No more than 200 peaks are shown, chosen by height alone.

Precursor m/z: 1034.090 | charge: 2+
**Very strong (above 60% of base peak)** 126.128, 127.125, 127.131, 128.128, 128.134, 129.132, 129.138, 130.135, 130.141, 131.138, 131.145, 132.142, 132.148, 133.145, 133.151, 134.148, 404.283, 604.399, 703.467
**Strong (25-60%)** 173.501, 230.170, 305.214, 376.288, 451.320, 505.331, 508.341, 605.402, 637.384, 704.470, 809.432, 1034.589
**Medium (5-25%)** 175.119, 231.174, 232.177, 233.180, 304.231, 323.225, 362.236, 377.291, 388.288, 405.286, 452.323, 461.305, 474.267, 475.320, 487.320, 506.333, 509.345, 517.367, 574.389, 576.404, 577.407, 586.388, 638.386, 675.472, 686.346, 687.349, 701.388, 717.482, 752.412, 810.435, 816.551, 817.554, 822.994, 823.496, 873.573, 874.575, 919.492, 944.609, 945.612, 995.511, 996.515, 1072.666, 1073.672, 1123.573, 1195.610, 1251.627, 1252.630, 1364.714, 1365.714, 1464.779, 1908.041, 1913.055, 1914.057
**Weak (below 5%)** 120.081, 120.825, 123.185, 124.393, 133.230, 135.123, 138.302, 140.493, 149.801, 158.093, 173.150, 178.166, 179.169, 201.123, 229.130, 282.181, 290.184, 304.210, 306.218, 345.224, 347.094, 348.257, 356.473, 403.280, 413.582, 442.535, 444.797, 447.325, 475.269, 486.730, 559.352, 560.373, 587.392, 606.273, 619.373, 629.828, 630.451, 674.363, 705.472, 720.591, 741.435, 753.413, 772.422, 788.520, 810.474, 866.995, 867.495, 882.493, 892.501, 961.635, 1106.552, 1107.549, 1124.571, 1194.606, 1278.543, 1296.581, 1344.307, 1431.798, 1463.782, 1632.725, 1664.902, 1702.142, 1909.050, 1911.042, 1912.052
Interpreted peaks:
y1 +K[TMTpro]: 451.320
y2 +G: 508.341
y3 +E: 637.384
y4 +D: 752.412
y5 +G: 809.432
y6 +W: 995.511
y7 +Q: 1123.573
y8 +A: 1194.606
y9 +G: 1251.627
y10 +L: 1364.714
y11 +V: 1463.782
b1 +[TMTpro]-V: 404.283
b2 +T: 505.331
b3 +V: 604.399
b4 +V: 703.467
b5 +L: 816.551
b6 +G: 873.573
b7 +A: 944.609
b8 +Q: 1072.666
y3-18: 619.373
y7-17: 1106.552
b2-18: 487.320
b3-18: 586.388
a1: 376.288
a3: 576.404
a4: 675.472
internal TV: 201.123
intact tag: 305.214
reporter ion: 126.128
reporter ion: 127.125
reporter ion: 127.131
reporter ion: 128.128
reporter ion: 128.134
reporter ion: 129.132
reporter ion: 129.138
reporter ion: 130.135
reporter ion: 130.141
reporter ion: 131.138
reporter ion: 131.145
reporter ion: 132.142
reporter ion: 132.148
reporter ion: 133.145
reporter ion: 133.151
reporter ion: 134.148
intact tag iso1: 306.218
a1 iso1: 377.291
b1 iso1: 405.286
y1 iso1: 452.323
b2 iso1: 506.333
y2 iso1: 509.345
a3 iso1: 577.407
b3-18 iso1: 587.392
b3 iso1: 605.402
y3 iso1: 638.386
b4 iso1: 704.470
b4 iso2: 705.472
y4 iso1: 753.413
y5 iso1: 810.435
b5 iso1: 817.554
b6 iso1: 874.575
b7 iso1: 945.612
y6 iso1: 996.515
b8 iso1: 1073.672
y7-17 iso1: 1107.549
y7 iso1: 1124.571
Proposed sequence: [TMTpro]-VTVVLGAQWGDEGK[TMTpro], probability 99%
Modified residues: a TMTpro tag on the N-terminus and a TMTpro tag on K14
Molecular formula: C81[13C]14H153N19[15N]4O27
Bond coverage: 13 of 13
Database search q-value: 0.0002
Measured neutral mass: 2066.165 Da
Order not fixed by the main ion series: none

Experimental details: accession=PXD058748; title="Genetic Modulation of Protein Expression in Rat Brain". In terms of species, the sample is from Rattus norvegicus. Recorded for this sample: material: whole brain. The proteins were cleaved with trypsin. Spectra were acquired by HCD fragmentation; the instrument was Orbitrap Fusion.